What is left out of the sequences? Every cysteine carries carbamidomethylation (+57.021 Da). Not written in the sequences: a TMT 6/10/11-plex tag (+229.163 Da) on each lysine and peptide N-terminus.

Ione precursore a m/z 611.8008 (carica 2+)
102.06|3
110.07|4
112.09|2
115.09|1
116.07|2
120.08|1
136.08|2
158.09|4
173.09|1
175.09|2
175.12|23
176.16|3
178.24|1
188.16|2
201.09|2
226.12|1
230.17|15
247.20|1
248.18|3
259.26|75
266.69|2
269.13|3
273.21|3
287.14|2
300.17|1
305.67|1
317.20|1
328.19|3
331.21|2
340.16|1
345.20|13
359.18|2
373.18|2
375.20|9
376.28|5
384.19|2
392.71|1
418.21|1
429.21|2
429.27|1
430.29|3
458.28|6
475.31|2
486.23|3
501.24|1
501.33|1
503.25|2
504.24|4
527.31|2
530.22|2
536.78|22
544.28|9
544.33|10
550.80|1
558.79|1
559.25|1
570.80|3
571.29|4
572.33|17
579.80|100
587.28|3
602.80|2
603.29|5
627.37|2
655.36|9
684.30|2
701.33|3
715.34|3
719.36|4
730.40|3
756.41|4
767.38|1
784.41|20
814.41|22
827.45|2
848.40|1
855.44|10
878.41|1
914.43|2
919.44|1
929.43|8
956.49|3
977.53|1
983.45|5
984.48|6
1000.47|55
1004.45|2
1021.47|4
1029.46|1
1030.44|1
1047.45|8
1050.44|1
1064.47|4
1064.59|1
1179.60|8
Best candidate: DLNM(+15.99)EAER (0.99)
PTMs: oxidation on M4
Elemental formula: C46[13C]4H84N13[15N]O19S
Calculated mass: 1221.5862 Da
Precursor mass error: +0.7 ppm
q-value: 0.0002
Source protein: UPF0702 transmembrane protein YkjA (ykjA, P49853)
Species: Bacillus subtilis
Fragment assignments: y_1 = 175.12 | y_3 = 375.20 | y_4 = 504.24 | y_7 = 878.41 | b_1 = 345.20 | b_2 = 458.28 | b_3 = 572.33 | b_4 = 719.36 | b_5 = 848.40 | b_6 = 919.44 | y_1-NH3 = 158.09 | y_2-NH3 = 287.14 | y_4-H2O = 486.23 | y_5-CH4SO = 587.28 | y_6-CH4SO = 701.33 | y_7-CH4SO = 814.41 | b_4-CH4SO = 655.36 | b_5-CH4SO = 784.41 | b_6-CH4SO = 855.44 | a_1 = 317.20 | a_2 = 430.29 | a_3 = 544.33 | precursor-CH4SO²⁺ = 579.80 | precursor-H2O²⁺ = 602.80 | precursor-NH3²⁺ = 603.29 | E immonium = 102.06 | R-NH3 immonium = 112.09 | intact tag = 230.17

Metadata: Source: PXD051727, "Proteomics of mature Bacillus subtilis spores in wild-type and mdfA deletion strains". Taxonomy: Bacillus subtilis PY79. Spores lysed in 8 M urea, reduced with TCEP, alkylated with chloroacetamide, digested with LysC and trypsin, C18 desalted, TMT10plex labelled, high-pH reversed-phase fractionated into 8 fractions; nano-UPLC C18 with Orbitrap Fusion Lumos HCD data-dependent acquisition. The protease used was trypsin.